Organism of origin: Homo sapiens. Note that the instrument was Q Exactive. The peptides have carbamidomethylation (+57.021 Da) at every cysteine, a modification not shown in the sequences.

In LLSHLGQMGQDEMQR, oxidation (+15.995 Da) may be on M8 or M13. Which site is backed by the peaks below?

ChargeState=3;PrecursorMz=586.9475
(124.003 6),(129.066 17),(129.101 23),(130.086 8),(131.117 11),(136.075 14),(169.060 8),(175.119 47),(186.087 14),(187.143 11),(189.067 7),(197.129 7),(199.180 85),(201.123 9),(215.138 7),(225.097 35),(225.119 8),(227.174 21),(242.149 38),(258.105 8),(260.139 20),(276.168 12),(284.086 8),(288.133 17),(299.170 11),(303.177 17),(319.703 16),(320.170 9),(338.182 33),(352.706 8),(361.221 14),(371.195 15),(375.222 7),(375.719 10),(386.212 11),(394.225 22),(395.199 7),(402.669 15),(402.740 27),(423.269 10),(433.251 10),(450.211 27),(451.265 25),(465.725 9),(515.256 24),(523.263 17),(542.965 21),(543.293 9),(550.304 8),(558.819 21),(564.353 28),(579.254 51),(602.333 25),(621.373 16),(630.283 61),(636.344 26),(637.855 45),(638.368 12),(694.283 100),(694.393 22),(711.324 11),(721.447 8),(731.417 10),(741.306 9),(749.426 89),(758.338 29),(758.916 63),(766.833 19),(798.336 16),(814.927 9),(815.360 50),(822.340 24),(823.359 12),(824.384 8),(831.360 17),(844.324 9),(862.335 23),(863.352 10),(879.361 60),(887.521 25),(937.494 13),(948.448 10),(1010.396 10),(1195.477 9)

So it is M13: LLSHLGQMGQDEM(ox)QR. For y4 at 579.254, y5 at 694.283 and y7 at 879.361, M13 gives a match and placement on M8 gives none.

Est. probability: 99%
Labelled peaks:
m/z 175.12: y1
m/z 186.09: int GQ
m/z 189.07: int MG
m/z 199.18: a2
m/z 201.12: int LS
m/z 225.10: int SH
m/z 227.17: b2
m/z 299.17: int LGQ
m/z 303.18: y2
m/z 320.17: int LSH-18
m/z 338.18: int LSH
m/z 375.22: b7^2
m/z 386.21: y3-64
m/z 395.20: int SHLG
m/z 402.67: y6-18^2
m/z 423.27: a4
m/z 433.25: b4-18
m/z 450.21: y3
m/z 451.27: b4
m/z 515.26: y4-64
m/z 564.35: b5
m/z 579.25: y4
m/z 621.37: b6
m/z 630.28: y5-64
m/z 694.28: y5
m/z 731.42: b7-18
m/z 749.43: b7
m/z 758.34: y6-64
m/z 766.83: y13^2
m/z 815.36: y7-64
m/z 822.34: y6
m/z 823.36: y14^2
m/z 862.34: y7-17
m/z 863.35: y7-17 iso1
m/z 879.36: y7
m/z 937.49: b9
m/z 1010.40: y8
m/z 1195.48: y10